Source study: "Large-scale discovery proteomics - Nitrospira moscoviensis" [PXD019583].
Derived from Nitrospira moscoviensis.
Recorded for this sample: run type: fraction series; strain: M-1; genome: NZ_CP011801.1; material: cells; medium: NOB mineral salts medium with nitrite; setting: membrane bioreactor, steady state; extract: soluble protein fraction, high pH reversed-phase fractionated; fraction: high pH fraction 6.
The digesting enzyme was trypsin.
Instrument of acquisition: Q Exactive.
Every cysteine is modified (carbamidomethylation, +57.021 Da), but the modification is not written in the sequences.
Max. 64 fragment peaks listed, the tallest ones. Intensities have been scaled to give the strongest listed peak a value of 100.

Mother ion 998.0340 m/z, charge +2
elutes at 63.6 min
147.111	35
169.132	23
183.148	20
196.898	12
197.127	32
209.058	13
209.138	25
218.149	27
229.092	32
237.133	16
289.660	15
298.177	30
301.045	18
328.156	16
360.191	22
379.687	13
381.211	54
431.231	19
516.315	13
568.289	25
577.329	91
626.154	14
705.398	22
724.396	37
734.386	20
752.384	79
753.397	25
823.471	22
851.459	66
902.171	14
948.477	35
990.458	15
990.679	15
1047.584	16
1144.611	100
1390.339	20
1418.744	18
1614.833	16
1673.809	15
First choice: ITTVAEHVPVGWGAPVYAK
Confidence in the match: 90%
Theoretical neutral mass: 1994.0625 Da
Bond coverage: 8 of 18
Fragment matches: 147.111 (y1), 197.127 (b2-H2O), 209.138 (int(HV-CO)), 218.149 (y2), 237.133 (int(HV)), 298.177 (b3-H2O), 360.191 (int(PVY)), 381.211 (y3), 568.289 (int(PVGWGA)), 577.329 (y5), 705.398 (y7), 724.396 (a7), 734.386 (b7-H2O), 752.384 (b7), 851.459 (b8), 948.477 (y9), 1047.584 (b10), 1144.611 (y11), 1418.744 (b14), 1614.833 (b16)